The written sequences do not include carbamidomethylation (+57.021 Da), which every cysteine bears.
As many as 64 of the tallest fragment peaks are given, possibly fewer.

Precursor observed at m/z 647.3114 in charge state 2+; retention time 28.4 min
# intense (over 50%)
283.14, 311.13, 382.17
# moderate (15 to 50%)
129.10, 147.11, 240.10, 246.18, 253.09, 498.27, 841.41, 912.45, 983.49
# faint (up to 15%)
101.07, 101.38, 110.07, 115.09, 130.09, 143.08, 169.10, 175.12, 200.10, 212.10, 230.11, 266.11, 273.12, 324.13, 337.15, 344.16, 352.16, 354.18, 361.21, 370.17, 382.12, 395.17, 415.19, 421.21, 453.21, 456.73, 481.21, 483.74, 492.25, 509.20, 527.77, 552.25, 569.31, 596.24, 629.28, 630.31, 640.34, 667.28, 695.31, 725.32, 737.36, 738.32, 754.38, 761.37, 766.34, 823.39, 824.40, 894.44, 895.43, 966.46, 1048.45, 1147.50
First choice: [-17.0265]-QGAAAASNAAHDVK, 0.99
Calculated monoisotopic mass: 1292.6109 Da; Precursor mass error: -2.1 ppm; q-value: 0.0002; Precursor neutral mass: 1292.608 Da; Order taken from the database: Q1-A3
Peak assignments: y1 = 147.11, y2 = 246.18, y3 = 361.21, y4 = 498.27, y5 = 569.31, y6 = 640.34, y7 = 754.38, y8 = 841.41, y8++ = 421.21, y9 = 912.45, y9++ = 456.73, y10 = 983.49, y10++ = 492.25, y11++ = 527.77, b3 = 240.10, b4 = 311.13, b5 = 382.17, b6 = 453.21, b9 = 725.32, b12 = 1048.45, y1-H2O = 129.10, y1-NH3 = 130.09, y7-NH3 = 737.36, y9-H2O = 894.44, y9-NH3 = 895.43, y10-NH3 = 966.46, a3 = 212.10, a4 = 283.14, a5 = 354.18, AA-CO internal = 115.09, AA internal = 143.08, GAA internal = 200.10, AAS internal = 230.11, HD internal = 253.09, ASN internal = 273.12, AHD internal = 324.13, AASN internal = 344.16, HDV internal = 352.16, AAHD internal = 395.17, immonium Q = 101.07, immonium H = 110.07

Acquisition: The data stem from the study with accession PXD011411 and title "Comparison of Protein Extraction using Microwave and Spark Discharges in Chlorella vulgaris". Organism: Chlorella vulgaris. Protein digestion was performed with trypsin. Acquisition: HCD on Q Exactive.